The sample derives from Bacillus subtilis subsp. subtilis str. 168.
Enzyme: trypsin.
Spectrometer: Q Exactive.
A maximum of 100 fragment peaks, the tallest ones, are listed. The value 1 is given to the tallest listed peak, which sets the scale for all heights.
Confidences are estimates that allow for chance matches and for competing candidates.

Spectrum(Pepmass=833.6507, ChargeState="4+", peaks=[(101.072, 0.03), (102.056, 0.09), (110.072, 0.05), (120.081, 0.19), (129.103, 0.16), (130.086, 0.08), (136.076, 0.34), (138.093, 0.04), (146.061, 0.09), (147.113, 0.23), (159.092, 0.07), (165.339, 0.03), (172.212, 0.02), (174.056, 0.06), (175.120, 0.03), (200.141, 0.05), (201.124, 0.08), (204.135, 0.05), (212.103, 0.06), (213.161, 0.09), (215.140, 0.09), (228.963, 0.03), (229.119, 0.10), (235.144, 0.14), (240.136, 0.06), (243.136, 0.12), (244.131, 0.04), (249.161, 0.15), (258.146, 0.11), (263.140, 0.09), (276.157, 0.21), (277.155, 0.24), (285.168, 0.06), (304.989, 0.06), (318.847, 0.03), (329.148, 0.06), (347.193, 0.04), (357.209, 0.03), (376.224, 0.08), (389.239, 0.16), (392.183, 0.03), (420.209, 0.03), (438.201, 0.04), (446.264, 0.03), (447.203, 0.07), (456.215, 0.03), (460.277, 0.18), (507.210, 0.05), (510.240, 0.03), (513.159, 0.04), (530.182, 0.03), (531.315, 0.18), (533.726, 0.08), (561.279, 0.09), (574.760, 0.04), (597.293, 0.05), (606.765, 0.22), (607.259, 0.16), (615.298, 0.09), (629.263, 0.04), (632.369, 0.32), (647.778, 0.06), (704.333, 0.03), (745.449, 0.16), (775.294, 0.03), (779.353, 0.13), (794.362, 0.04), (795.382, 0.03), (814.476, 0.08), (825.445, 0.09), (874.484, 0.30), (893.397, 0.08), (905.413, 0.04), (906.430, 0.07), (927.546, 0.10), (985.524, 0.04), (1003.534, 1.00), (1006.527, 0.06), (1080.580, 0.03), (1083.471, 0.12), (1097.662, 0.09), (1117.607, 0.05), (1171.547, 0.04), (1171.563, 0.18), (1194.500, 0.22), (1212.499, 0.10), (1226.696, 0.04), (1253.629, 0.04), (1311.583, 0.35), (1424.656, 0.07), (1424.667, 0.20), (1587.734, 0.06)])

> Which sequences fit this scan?
QRFEAM[+15.9949]NW[+3.9949]EVLYVEDGNNIEELTAAIEK (confidence 90%)

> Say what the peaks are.
101.072 a1; 102.056 imm. E; 120.081 imm. F; 129.103 y1-H2O; 130.086 y1-NH3; 136.076 imm. Y; 147.113 y1; 159.092 imm. W; 201.124 internal EV-CO; 213.161 internal VL; 215.140 internal LT; 229.119 internal EV; 235.144 internal YV-CO; 243.136 internal IE; 244.131 internal TAA; 249.161 internal LY-CO; 258.146 y2-H2O; 263.140 internal YV; 276.157 y2; 277.155 internal LY; 285.168 b2; 376.224 internal VLY; 389.239 y3; 392.183 internal YVE; 438.201 b7-H2O 2+; 447.203 b7 2+; 460.277 y4; 507.210 internal YVED; 531.315 y5; 533.726 b8-NH3 2+; 561.279 b4; 606.765 b9 2+; 615.298 b5-NH3; 632.369 y6; 647.778 b10-NH3 2+; 704.333 b11-NH3 2+; 745.449 y7; 779.353 b6; 794.362 b12 2+; 874.484 y8; 893.397 b7; 985.524 y9-H2O; 1003.534 y9; 1083.471 b8; 1194.500 b9-H2O; 1212.499 b9; 1311.583 b10; 1424.667 b11; 1587.734 b12

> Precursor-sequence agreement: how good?
Using the theoretical m/z of 833.6501, one obtains an error of +0.7 ppm.